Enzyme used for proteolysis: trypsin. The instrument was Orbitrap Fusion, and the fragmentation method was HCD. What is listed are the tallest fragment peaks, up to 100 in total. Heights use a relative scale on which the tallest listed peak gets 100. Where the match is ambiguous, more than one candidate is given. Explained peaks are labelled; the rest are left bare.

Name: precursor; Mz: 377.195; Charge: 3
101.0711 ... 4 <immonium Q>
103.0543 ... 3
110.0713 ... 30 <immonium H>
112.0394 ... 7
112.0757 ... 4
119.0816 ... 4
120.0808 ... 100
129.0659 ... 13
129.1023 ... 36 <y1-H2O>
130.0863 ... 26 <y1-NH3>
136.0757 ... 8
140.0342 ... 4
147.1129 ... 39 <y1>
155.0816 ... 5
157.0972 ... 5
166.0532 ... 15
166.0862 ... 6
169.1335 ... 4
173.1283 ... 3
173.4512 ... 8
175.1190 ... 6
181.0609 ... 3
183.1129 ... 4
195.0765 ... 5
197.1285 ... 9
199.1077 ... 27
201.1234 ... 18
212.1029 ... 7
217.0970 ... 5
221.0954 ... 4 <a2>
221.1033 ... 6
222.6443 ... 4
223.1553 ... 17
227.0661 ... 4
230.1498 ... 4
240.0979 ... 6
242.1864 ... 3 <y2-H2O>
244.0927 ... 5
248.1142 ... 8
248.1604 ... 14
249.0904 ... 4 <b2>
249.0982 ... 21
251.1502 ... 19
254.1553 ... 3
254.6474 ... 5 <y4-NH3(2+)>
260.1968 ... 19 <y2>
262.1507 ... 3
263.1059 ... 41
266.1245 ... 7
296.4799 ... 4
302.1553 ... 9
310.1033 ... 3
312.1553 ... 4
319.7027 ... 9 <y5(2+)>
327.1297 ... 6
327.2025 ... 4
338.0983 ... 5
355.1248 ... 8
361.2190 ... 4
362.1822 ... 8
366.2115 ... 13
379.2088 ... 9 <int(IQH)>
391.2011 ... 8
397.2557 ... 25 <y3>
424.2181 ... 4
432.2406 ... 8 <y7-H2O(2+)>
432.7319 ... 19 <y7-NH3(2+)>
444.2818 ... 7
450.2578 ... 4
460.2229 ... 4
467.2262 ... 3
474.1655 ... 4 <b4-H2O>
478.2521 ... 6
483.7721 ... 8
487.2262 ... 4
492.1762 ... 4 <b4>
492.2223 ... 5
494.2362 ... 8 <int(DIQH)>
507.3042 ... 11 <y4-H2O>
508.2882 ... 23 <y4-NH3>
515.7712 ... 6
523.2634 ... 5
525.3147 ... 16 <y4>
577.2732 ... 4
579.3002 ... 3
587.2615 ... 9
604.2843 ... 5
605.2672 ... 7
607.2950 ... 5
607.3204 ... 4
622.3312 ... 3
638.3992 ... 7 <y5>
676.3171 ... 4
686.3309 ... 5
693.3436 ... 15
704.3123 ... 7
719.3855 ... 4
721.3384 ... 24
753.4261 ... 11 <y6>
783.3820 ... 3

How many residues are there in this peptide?
It contains 9 residues.

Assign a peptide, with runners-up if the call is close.
M[Oxidation]TQDIQHIK
ID confidence: very strong
Alternative assignments: none